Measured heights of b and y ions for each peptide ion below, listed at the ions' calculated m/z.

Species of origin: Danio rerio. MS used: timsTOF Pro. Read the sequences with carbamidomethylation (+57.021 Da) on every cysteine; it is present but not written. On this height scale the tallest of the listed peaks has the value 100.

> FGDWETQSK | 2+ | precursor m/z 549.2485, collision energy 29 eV
320.1241=100 [b3]
362.2034=35 [y3]
463.2511=78 [y4]
506.2034=21 [b4]
592.2937=89 [y5]
635.2460=35 [b5]
736.2937=6 [b6]
778.3730=50 [y6]
893.4000=57 [y7]
950.4214=70 [y8]
951.3843=23 [b8]

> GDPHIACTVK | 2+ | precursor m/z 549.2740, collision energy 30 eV
246.1812=56 [y2]
270.1085=53 [b3]
347.2289=49 [y3]
407.1674=53 [b4]
507.2596=63 [y4]
520.2514=65 [b5]
578.2966=91 [y5]
591.2885=46 [b6]
691.3807=100 [y6]
751.3192=28 [b7]
828.4396=51 [y7]
852.3669=34 [b8]
925.4924=26 [y8]

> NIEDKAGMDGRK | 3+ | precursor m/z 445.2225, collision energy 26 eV
228.1343=6 [b2]
303.2139=8 [y2]
303.6550=22 [y5^2]
332.1658=18 [y6^2]
357.1768=8 [b3]
360.2354=84 [y3]
367.6843=38 [y7^2]
431.7318=63 [y8^2]
472.2038=8 [b4]
475.2623=53 [y4]
489.2453=60 [y9^2]
553.7666=62 [y10^2]
606.3028=37 [y5]
610.3086=23 [y11^2]
663.3243=65 [y6]
734.3614=100 [y7]
862.4564=17 [y8]
977.4833=9 [y9]
1106.5259=8 [y10]

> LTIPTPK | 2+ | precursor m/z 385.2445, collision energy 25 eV
215.1390=20 [b2]
244.1656=62 [y2]
328.2231=18 [b3]
345.2133=69 [y3]
425.2758=35 [b4]
442.2660=84 [y4]
526.3235=12 [b5]
555.3501=54 [y5]
656.3978=100 [y6]